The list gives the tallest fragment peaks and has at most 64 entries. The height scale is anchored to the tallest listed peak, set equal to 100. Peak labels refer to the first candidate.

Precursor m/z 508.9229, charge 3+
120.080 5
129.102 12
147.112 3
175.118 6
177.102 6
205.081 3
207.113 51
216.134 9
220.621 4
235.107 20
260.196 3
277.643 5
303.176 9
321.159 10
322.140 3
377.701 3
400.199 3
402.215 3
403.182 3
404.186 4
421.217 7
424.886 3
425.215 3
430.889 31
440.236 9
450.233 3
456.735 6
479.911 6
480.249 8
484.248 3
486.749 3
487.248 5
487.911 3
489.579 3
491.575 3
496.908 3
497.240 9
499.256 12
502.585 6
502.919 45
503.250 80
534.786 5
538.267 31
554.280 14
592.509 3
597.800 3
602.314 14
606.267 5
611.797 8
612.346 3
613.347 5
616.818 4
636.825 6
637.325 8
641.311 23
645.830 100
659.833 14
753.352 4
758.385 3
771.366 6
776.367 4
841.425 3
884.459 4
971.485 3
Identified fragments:
120.08 imm F
175.12 y1
207.11 a2
216.13 internal SK
220.62 y3(2+)
235.11 b2
277.64 y4(2+)
303.18 y2
321.16 y5(2+)
322.14 b3
377.70 y6(2+)
421.22 y7(2+)
430.89 y11(3+)
440.24 y3
450.23 b4
456.74 y8(2+)
479.91 y12(3+)
480.25 y12(3+) isotope
502.92 parent-H2O(3+)
503.25 parent-NH3(3+)
538.27 y9(2+)
554.28 y4
602.31 y10(2+)
611.80 b11(2+)
636.83 y11-H2O(2+)
637.33 y11-H2O(2+) isotope
641.31 y5
645.83 y11(2+)
753.35 b7-H2O
771.37 b7
841.43 y7
971.49 b9
Candidates:
  SFSKYASLSNHQR (firm, 99%)
Molecular formula: C66H101N21O21
Monoisotopic mass: 1523.7481 Da
Cleavages seen: 12 of 12
Precursor neutral mass: 1523.747 Da

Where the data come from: Sample details: run type: standard. Fragment ions were generated by HCD. These are synthetic peptides, not a digest.